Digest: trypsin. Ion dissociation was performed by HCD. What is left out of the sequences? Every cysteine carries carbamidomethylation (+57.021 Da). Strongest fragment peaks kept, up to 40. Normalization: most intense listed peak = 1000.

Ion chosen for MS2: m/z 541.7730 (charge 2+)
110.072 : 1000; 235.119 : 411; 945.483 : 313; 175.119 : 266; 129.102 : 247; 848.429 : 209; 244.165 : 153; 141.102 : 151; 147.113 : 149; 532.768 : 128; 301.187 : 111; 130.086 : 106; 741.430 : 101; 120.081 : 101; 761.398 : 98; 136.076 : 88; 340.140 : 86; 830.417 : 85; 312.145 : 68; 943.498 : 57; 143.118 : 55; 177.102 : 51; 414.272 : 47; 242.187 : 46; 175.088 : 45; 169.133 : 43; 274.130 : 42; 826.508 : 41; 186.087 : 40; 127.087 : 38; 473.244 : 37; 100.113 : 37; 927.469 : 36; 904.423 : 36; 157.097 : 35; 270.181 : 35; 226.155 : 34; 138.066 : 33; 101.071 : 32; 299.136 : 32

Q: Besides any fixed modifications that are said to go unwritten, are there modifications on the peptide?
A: No modification to report.

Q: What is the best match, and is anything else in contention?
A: HPSNLMLDR
Probability correct: 0.98

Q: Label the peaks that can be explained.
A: 110.072 [H immonium]; 175.119 [y1]; 235.119 [b2]; 299.136 [internal PSN]; 473.244 [y8++]; 532.768 [precursor-H2O++]; 761.398 [y6]; 830.417 [y7-H2O]; 848.429 [y7]; 927.469 [y8-H2O]; 945.483 [y8]

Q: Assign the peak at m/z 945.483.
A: m/z 945.483 is due to y8, that is, the last 8 residues (PSNLMLDR), charge 1+.

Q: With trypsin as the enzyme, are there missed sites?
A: Missed cleavages: none.

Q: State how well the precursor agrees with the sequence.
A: Computed m/z 541.7742, giving -2.2 ppm error.